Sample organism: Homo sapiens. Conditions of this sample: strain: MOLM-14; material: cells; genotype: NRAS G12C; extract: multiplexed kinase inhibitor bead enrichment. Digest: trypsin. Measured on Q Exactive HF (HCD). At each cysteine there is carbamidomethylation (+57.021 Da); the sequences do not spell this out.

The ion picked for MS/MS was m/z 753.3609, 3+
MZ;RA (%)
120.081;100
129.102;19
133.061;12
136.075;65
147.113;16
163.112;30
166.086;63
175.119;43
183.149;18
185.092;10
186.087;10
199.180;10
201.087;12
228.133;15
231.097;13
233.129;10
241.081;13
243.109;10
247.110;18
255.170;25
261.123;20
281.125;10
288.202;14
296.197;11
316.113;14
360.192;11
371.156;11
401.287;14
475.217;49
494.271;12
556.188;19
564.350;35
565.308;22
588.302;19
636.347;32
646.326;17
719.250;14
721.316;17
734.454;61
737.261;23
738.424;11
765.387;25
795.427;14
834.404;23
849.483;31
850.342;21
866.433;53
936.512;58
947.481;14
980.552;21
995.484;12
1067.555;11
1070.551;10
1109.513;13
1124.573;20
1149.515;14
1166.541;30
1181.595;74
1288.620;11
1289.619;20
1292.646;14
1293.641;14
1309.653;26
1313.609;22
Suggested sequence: EEAEDYLVQGGMSDGLYLLR
Confidence: 99%
Mods: none
Elemental formula: C98H152N24O35S
Bond coverage: 13 of 19
Protein match: Tyrosine-protein kinase SYK (SYK, P43405)
Organism: Homo sapiens
Residues whose order the peaks leave open: E1-Y6, G15-L16
Fragment matches:
imm Y: 136.075
y(1): 175.119
a(2): 231.097
b(2)-H2O: 241.081
int QGG: 243.109
y(2): 288.202
int AED: 316.113
y(3): 401.287
b(5)-H2O: 556.188
y(4): 564.350
y(12)-H2O++: 646.326
b(6)-H2O: 719.250
y(6): 734.454
b(6): 737.261
y(7): 849.483
b(7): 850.342
y(8): 936.512
y(9): 1067.555
y(10): 1124.573
y(11): 1181.595
y(12): 1309.653
Probable co-eluting peptide: VM(+15.99)PYVDILFGNETEAATFAR, 3+, precursor 754.04. Ions: b(2) 247.110, y(4) 494.271, y(5) 565.308, y(6) 636.347, b(6) 721.316, y(7) 765.387, b(7) 834.404, y(8) 866.433, y(10) 1109.513, y(11) 1166.541, y(12) 1313.609